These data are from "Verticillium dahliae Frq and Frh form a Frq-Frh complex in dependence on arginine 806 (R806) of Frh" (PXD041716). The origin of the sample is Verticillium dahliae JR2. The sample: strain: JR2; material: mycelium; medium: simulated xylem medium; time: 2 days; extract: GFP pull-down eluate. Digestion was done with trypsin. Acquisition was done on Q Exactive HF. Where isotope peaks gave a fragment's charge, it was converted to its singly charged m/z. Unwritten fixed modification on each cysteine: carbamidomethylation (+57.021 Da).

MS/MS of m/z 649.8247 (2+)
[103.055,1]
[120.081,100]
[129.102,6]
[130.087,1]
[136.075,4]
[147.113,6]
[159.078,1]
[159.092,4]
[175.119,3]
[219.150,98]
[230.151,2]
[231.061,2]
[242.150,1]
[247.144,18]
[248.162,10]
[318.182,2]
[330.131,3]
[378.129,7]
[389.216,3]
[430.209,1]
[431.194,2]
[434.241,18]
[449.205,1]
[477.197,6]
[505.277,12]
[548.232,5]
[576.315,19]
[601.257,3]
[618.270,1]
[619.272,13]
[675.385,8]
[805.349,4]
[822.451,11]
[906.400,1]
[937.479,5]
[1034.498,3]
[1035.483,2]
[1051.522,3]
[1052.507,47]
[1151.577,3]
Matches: {"FVN[Deamidated]DFVAAWTK": 0.99}
Modifications: deamidation on N3
Formula: C63H87N13O17
Mass error: +0.4 ppm
Explained intensity: 91%
Backbone bonds with an ion: 10 of 10
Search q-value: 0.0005
From protein: Catalase-peroxidase (katG, A0A2J8CR15)
Protein positions: 731-741
Organism: Verticillium dahliae
Order taken from the database: none
Labelled peaks: 120.081 imm. F, 129.102 y1-H2O+, 130.087 y1-NH3+, 147.113 y1+, 159.092 imm. W, 219.150 a2+, 230.151 y2-H2O+, 231.061 internal-N[Deamidated]D, 242.150 internal-VAA, 247.144 b2+, 248.162 y2+, 318.182 internal-FVA, 330.131 internal-VN[Deamidated]D, 378.129 internal-N[Deamidated]DF, 389.216 internal-FVAA, 430.209 internal-AAWT, 434.241 y3+, 449.205 a4+, 477.197 b4+, 505.277 y4+, 576.315 y5+, 675.385 y6+, 822.451 y7+, 937.479 y8+, 1034.498 y9-H2O+, 1035.483 y9-NH3+, 1052.507 y9+, 1151.577 y10+